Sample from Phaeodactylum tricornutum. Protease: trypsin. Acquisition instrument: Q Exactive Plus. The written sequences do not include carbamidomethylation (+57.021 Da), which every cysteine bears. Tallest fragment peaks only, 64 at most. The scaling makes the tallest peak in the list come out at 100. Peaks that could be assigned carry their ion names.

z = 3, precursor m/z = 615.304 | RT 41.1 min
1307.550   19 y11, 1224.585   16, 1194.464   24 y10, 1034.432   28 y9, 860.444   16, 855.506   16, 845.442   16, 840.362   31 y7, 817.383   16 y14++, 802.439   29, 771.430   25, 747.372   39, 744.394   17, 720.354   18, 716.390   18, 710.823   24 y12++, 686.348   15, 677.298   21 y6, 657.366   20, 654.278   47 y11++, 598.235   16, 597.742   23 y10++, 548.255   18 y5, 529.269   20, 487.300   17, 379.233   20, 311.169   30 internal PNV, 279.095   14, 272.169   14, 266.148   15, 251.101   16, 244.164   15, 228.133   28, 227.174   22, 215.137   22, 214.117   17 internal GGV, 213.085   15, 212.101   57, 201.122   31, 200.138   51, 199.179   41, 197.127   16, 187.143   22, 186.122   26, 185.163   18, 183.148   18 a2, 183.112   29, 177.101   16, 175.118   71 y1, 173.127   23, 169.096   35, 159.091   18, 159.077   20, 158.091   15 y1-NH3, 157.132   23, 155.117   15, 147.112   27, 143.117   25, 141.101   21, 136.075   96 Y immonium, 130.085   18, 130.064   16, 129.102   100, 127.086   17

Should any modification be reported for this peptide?
No modification to report.

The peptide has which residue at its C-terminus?
It is arginine (R).

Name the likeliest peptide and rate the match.
1) IPNVILCGHYECGGVR: 0.99

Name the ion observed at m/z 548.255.
The peak at m/z 548.255 is assigned to y5, which represents the last 5 residues (CGGVR), charge 1+.

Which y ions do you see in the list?
y1, y5, y6, y7, y9, y10, y11, y12 and y14.

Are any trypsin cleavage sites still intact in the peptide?
No.

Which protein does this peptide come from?
Carbonic anhydrase (ptca2, Q5W8G5), residues 137 to 152.